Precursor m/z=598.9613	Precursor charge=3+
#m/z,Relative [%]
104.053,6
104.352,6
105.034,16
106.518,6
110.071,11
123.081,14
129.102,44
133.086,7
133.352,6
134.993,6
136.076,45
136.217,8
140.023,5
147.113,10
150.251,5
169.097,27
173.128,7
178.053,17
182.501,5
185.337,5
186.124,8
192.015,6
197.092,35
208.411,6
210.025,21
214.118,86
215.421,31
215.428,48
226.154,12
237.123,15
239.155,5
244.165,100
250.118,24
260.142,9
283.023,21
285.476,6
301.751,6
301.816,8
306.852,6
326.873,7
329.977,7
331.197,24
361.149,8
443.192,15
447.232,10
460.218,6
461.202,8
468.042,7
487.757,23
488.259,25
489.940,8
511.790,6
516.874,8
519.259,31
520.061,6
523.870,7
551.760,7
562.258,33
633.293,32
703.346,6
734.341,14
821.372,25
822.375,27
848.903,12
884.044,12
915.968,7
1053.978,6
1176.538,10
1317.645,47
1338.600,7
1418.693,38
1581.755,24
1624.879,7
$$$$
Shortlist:
1. VNYTVEDIRADGMSPK (confident)
PTMs: none | Elemental formula: C76H123N21O27S | Precursor error: +0.2 ppm | Share of listed intensity explained: 49% | From protein: DNA-directed RNA polymerase subunit alpha (rpoA, P73297) | Species: Synechocystis sp. | Neutral mass: 1793.862 Da
Peak labels:
y2: 244.165
b2: 214.118
y12: 1317.645
immonium Y: 136.076
y1-H2O: 129.102
y13: 1418.693
b2-NH3: 197.092
y5: 519.259
b7: 821.372
y9++ M+1: 488.259
y3: 331.197
y14: 1581.755
y9++: 487.757
y2-H2O: 226.154
y1: 147.113
a2: 186.124
b4-NH3: 461.202
immonium M: 104.053
b4-H2O: 460.218

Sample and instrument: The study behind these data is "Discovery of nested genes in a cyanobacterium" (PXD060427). The biological material was derived from Synechocystis sp. PCC 6803. The sample: strain: PCC 6803; material: cells; genotype: wild type with plasmid pVZ322S expressing Chr1_116115-3xFLAG; treatment: bait: Chr1_116115-3xFLAG; time: 24 h after rhamnose induction; medium: CD medium (high-density cultivation); extract: anti-FLAG co-immunoprecipitation eluate. Proteins were subjected to digestion with trypsin. Measurements were performed with Q Exactive HF as the instrument. Fragments with a clear isotope pattern were recalculated as singly charged ions.